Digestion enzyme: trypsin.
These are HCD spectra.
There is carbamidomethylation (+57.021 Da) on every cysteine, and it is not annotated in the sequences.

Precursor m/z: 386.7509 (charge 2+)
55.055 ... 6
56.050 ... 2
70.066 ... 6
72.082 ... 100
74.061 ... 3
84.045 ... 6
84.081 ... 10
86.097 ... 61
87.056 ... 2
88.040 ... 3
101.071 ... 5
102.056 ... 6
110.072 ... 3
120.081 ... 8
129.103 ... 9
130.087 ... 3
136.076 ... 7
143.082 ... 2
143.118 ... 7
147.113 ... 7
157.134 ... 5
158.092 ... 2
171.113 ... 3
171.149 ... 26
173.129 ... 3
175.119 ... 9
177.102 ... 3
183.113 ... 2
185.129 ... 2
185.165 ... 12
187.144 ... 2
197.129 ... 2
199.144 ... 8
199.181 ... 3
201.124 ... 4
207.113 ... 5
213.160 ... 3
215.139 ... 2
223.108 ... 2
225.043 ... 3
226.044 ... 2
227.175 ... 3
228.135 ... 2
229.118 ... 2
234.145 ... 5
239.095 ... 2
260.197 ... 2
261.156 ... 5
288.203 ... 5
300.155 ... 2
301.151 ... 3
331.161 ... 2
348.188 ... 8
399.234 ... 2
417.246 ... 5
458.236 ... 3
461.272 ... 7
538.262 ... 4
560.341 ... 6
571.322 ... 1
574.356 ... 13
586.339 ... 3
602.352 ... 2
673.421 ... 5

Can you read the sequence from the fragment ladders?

The precursor sits at m/z 386.7509 with charge 2+, so the neutral mass is 771.487 Da.

The y ions, taken from the C-terminus, build up from water plus a proton (19.018):
y1 147.113: +128.095 = K
y2 234.145: +87.032 = S
y3 348.188: +114.043 = N
y4 461.272: +113.084 = L/I
y5 574.356: +113.084 = L/I
y6 673.421: +99.065 = V
Final y -> MH+: 99.07 = V

Answer: the peptide is VVILNSK, with calculated mass 771.485 Da. The steps do not tell L from I, so the letters chosen there are not shown by the ladders.

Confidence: almost certain, 99%
Explained peaks:
y1: 147.11
y2: 234.15
y3: 348.19
y4: 461.27
y5: 574.36
y6: 673.42
b2: 199.14
y1-18: 129.10
y1-17: 130.09
y3-17: 331.16
a2: 171.15
int VI-28: 185.17
int IL-28: 199.18
int VI: 213.16
int IL: 227.18
int LN: 228.14
Imm-V: 72.08
Imm-K-17: 84.08
Imm-L/I: 86.10
Imm-N: 87.06